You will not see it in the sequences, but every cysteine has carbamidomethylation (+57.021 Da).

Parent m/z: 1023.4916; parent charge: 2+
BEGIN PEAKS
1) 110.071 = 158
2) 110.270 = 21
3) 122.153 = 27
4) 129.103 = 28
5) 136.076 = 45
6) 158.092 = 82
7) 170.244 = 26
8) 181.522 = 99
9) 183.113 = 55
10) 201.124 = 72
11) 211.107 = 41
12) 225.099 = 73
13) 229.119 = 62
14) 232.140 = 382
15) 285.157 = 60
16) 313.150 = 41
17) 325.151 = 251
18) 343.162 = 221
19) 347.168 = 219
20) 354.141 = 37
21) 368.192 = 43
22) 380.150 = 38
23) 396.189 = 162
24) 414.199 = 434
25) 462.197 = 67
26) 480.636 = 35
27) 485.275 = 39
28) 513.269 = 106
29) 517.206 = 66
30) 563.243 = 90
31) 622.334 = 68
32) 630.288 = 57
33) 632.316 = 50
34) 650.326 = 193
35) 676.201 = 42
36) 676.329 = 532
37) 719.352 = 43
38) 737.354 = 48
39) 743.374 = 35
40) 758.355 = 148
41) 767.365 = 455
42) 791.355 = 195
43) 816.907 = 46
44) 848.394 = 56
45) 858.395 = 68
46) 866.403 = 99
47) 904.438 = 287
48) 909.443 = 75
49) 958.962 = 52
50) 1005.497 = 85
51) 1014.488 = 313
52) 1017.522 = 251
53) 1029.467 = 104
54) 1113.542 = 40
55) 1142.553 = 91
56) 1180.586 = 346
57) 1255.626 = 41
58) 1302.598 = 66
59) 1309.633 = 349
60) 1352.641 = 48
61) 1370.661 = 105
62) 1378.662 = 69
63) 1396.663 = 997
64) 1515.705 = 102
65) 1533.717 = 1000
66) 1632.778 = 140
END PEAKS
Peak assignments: y13 = 1533.717, y12 = 1396.663, y6 = 676.329, y13(2+) = 767.365, b4 = 414.199, y2 = 232.140, y11 = 1309.633, y10 = 1180.586, parent-H2O(2+) = 1014.488, y8 = 904.438, y9 = 1017.522, b3-H2O = 325.151, b3 = 343.162, y3 = 347.168, y7 = 791.355, b6 = 650.326, b4-H2O = 396.189, imm H = 110.071, y13-H2O(2+) = 758.355, y14 = 1632.778, b5 = 513.269, b12 = 1370.661, b9 = 1029.467, y13-H2O = 1515.705, b8 = 866.403, b10 = 1142.553, y5 = 563.243, y1-NH3 = 158.092, y16(2+) = 909.443, int. HS = 225.099, a2 = 201.124, y12-H2O = 1378.662, a6 = 622.334, y4 = 462.197, int. HSEY = 517.206, b2 = 229.119, int. VNA = 285.157, b8-H2O = 848.394, b6-H2O = 632.316, b7 = 737.354, b12-H2O = 1352.641, imm Y = 136.076, b7-H2O = 719.352, b11 = 1255.626, b2-H2O = 211.107, a5 = 485.275, int. HSE = 354.141
Possible sequences:
1. EVNAVHSEYIIDLTDDGR | 99%
Molecular formula: C87H136N24O33; Theoretical neutral mass: 2044.9702 Da; Share of listed intensity explained: 91%; Species: Toxoplasma gondii; Residues whose order the peaks leave open: E1-V2, G17-R18

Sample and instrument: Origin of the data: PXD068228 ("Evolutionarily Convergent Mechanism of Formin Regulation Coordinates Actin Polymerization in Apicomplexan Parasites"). Derived from Toxoplasma gondii ME49. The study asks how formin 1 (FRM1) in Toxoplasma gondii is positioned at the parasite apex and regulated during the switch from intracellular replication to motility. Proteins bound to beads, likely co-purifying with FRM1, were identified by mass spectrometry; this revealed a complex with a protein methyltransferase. Recorded for this sample: strain: ME49; extract: in-gel tryptic digest. Peptides were generated by digestion with trypsin. The instrument in this experiment was Orbitrap Eclipse.